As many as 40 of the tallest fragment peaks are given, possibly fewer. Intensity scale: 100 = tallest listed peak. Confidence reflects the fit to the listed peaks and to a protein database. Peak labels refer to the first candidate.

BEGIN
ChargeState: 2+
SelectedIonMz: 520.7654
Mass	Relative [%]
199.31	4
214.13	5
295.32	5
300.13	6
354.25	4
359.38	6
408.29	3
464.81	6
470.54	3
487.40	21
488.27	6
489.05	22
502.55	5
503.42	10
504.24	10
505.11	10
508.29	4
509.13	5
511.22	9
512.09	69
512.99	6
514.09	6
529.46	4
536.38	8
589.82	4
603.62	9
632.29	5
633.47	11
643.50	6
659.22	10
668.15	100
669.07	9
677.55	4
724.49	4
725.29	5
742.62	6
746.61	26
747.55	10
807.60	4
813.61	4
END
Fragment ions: 295.32 [b2], 354.25 [y3-NH3], 408.29 [b3], 470.54 [y4], 512.09 [precursor-H2O 2+], 633.47 [y5], 746.61 [y6], 747.55 [y6 13C], 807.60 [b6]
Peptide call: FM[Oxidation]IYVHSK
Certainty: 0.98
PTMs: oxidation on M2 | Molecular formula: C49H73N11O12S | Intensity explained: 30% | Bond coverage: 4 of 7 | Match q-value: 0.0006 | Measured neutral mass: 1039.516 Da

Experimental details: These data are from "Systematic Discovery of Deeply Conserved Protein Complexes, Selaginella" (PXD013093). Taxon: Selaginella moellendorffii. Digestion: trypsin. Source instrument: Orbitrap Fusion Lumos. Low-resolution MS/MS; allow 0.5 m/z on fragment masses.